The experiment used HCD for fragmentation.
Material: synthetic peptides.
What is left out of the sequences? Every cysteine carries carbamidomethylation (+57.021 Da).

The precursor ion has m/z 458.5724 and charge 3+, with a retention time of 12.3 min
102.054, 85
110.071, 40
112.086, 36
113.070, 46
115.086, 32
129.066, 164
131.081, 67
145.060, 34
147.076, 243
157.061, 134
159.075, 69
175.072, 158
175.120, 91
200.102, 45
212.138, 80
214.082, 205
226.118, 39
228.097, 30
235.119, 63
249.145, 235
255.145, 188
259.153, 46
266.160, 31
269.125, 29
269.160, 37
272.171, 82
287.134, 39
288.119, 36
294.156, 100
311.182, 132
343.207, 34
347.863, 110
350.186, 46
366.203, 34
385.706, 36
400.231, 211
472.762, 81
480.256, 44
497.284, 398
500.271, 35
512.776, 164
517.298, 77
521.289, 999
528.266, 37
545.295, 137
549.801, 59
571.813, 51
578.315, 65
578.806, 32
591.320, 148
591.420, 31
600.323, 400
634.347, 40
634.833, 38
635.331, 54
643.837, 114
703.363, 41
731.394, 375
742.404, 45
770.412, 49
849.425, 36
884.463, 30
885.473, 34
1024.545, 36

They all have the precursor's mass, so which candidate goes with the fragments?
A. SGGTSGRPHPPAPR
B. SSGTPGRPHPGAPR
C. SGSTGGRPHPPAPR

Choice B, SSGTPGRPHPGAPR. b and y ions matched in the spectrum: 6 for A, 15 for B and 8 for C.

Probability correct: 99%
Assigned peaks:
* 110.071 = H immonium
* 112.086 = R-NH3 immonium
* 129.066 = int. GA
* 131.081 = int. GT-CO
* 145.060 = int. SG
* 147.076 = a2
* 157.061 = b2-H2O
* 159.075 = int. GT
* 175.072 = b2
* 175.120 = y1
* 214.082 = b3-H2O
* 226.118 = int. PGA
* 235.119 = int. PH
* 249.145 = y5++
* 255.145 = y2-NH3
* 272.171 = y2
* 311.182 = int. PGR
* 343.207 = y3
* 366.203 = y7++
* 400.231 = y4
* 472.762 = y9++
* 480.256 = y5-NH3
* 497.284 = y5
* 512.776 = y10-NH3++
* 521.289 = y10++
* 545.295 = int. PGRPH
* 571.813 = y11++
* 591.320 = y12-H2O++
* 600.323 = y12++
* 634.347 = y6
* 634.833 = y13-H2O++
* 635.331 = y13-NH3++
* 643.837 = y13++
* 731.394 = y7
* 1024.545 = y10-NH3